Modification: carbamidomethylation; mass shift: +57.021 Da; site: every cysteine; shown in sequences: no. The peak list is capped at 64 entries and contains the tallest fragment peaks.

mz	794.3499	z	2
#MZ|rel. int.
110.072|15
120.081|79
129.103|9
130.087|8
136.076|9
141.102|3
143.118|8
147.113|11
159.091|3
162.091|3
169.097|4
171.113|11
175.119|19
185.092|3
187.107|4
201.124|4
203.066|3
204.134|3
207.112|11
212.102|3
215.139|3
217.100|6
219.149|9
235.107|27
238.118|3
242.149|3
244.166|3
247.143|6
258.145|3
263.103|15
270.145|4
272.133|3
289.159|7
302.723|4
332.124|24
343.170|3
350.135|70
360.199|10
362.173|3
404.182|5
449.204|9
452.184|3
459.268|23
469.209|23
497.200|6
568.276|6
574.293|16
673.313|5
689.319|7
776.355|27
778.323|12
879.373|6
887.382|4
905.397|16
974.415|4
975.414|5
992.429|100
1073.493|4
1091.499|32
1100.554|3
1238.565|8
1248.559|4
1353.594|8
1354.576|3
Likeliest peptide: FSDFVSESDDVANR
Estimated confidence: 99%
Modified residues: none | Elemental formula: C67H98N18O27 | Monoisotopic mass: 1586.6849 Da | Intensity explained: 81% | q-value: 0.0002 | Protein match: DRIM domain-containing protein (utp-20, Q19545) | Observed mass: 1586.685 Da | Order not shown by the fragments: F1-S2
Labelled peaks: imm F 120.081 | internal-VA-CO 143.118 | internal-VS-H2O 169.097 | internal-VA 171.113 | y1 175.119 | internal-VS 187.107 | internal-SD 203.066 | a2 207.112 | b2-H2O 217.100 | internal-FV-CO 219.149 | b2 235.107 | internal-FV 247.143 | internal-DF 263.103 | y2-NH3 272.133 | y2 289.159 | b3-H2O 332.124 | y3-NH3 343.170 | b3 350.135 | y3 360.199 | internal-DFV 362.173 | internal-SDFV 449.204 | y4 459.268 | a4 469.209 | b4 497.200 | y5 574.293 | y6 689.319 | y7 776.355 | y8-H2O 887.382 | y8 905.397 | y9-H2O 974.415 | y9-H2O 13C 975.414 | y9 992.429 | y10-H2O 1073.493 | y10 1091.499 | y11 1238.565 | y12 1353.594

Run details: Organisms in this study: Caenorhabditis elegans and Homo sapiens. Peptides were produced with trypsin as the protease. Instrument and fragmentation method: Q Exactive HF, HCD.